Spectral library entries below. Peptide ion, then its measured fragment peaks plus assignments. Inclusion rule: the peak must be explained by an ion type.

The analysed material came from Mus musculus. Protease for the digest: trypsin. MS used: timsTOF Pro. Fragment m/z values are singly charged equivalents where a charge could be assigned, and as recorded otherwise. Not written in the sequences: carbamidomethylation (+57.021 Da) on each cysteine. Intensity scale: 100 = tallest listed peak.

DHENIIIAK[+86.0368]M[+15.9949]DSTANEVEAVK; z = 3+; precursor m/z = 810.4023
361.676|5 = b6++
418.216|4 = b7++
496.171|4 = b4
634.323|4 = b10++
735.358|8 = b12++
788.419|6 = y7
812.396|15 = b14-H2O++
835.433|32 = b7
859.444|15 = y8
902.469|4 = y16-NH3++
960.508|7 = y9
1047.536|5 = y10
1133.538|6 = b20-NH3++
1162.581|5 = y11
1309.592|14 = y12
1523.733|11 = y13
1707.847|8 = y15
2283.084|8 = b20
2429.188|100 = precursor
How sure: good

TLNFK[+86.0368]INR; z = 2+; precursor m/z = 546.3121
289.161|3 = y2
402.244|3 = y3
495.791|7 = y7++
616.381|20 = y4
672.370|3 = b5-H2O
690.378|6 = b5
763.443|33 = y5
786.443|3 = b6-NH3
860.466|3 = y6-NH3
877.488|100 = y6
990.572|6 = y7
How sure: good

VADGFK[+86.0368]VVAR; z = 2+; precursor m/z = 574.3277
286.141|3 = b3
345.224|4 = y3
431.758|2 = y7++
444.295|9 = y4
490.231|3 = b5
534.257|4 = int. DGFK[+86.0368]
658.425|22 = y5
704.369|6 = b6
803.430|4 = b7
805.490|11 = y6
862.516|11 = y7
902.506|4 = b8
977.543|49 = y8
1030.552|1 = y9-H2O
1048.584|13 = y9
1147.649|100 = precursor
How sure: good

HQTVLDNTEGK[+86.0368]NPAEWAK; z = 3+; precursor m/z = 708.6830
404.224|15 = y3
404.699|4 = b7++
446.215|4 = b8-H2O++
533.273|12 = y4
650.313|8 = y11-NH3++
701.357|83 = y6
703.836|9 = b12-NH3++
808.396|22 = b7
815.405|56 = y7
821.386|5 = y14-NH3++
891.448|5 = b8-H2O
909.440|15 = b8
989.472|6 = b17++
1020.473|28 = b9-H2O
1021.457|4 = b9-NH3
1029.526|4 = y8
1038.488|23 = b9
1086.555|74 = y9
1215.593|9 = y10
1291.628|11 = b11-H2O
1309.636|35 = b11
1395.695|6 = a12
1423.683|30 = b12
1545.720|5 = y13
1720.816|31 = b15
1906.906|11 = b16
2124.032|100 = precursor
How sure: good

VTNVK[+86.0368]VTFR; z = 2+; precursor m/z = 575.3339
297.154|5 = b3-H2O
315.170|7 = b3
386.241|12 = a4
414.241|5 = b4
423.235|10 = y3
466.278|5 = y7-H2O++
522.302|31 = y4
610.359|5 = b5-H2O
628.370|8 = b5
736.434|100 = y5
835.504|35 = y6
949.550|71 = y7
1050.595|48 = y8
How sure: good